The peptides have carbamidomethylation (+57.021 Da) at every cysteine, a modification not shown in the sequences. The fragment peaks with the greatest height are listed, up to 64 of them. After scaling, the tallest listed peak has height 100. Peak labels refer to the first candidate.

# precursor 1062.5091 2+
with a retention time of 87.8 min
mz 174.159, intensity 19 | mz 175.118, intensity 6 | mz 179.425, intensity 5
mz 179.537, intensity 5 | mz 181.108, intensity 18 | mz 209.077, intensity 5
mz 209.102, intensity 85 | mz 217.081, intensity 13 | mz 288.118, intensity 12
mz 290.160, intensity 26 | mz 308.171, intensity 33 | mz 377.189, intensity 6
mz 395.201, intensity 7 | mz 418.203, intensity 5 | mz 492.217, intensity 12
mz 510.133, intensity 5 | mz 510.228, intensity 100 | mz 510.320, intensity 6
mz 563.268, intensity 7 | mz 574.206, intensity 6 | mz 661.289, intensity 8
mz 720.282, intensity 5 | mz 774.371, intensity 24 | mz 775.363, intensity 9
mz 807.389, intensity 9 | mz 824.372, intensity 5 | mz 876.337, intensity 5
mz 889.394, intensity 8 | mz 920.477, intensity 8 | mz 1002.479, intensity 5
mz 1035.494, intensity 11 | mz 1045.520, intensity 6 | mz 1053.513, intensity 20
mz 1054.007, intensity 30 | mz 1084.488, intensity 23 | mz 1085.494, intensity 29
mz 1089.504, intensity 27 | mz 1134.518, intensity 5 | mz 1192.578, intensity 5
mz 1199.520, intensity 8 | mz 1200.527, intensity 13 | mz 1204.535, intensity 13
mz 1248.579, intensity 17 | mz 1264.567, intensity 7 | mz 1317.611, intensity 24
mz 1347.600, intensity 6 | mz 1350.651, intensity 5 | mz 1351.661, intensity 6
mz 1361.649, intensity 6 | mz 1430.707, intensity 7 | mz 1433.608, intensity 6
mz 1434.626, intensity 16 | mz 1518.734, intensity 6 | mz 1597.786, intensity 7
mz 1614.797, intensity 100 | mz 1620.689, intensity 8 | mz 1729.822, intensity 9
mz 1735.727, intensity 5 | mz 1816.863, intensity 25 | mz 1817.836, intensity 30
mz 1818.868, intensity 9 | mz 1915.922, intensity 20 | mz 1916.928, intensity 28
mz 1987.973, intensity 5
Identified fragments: y1 +R at 175.12, y3 +NE at 418.20, y5 +NE at 661.29, y6 +L at 774.37, y7 +D at 889.39, y8 +L at 1002.48, y9 +S at 1089.50, y10 +D at 1204.54, y11 +L at 1317.61, y12 +I at 1430.71, y14 +PS at 1614.80, y15 +D at 1729.82, y16 +S at 1816.86, y17 +V at 1915.92, b2 +HA at 209.10, b3 +V at 308.17, b4 +S at 395.20, b5 +D at 510.23, b8 +PSI at 807.39, b9 +L at 920.48, b10 +D at 1035.49, b13 +SLD at 1350.65, y14-NH3 at 1597.79, b3-H2O at 290.16, b4-H2O at 377.19, b5-H2O at 492.22, a2 at 181.11, precursor-H2O^2 at 1053.51, precursor-NH3^2 at 1054.01, b13+i at 1351.66, y17+i at 1916.93
Best candidate: HAVSDPSILDSLDLNENER
Probability correct: 99%
Modified residues: none
Precursor mass error: -4.4 ppm
Matched intensity: 69%
Cleavages seen: 14 of 18
Order not fixed by the main ion series: H1-A2, P6-S7, N15-E16, N17-E18

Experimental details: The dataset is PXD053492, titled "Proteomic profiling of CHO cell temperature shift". Sample from Cricetulus griseus. Experimental condition: strain: CHO-K1 (monoclonal antibody producing); material: cells; medium: SFM-II; treatment: temperature shift to 31 °C. Digested with trypsin. MS/MS on Orbitrap Eclipse, fragmentation by HCD.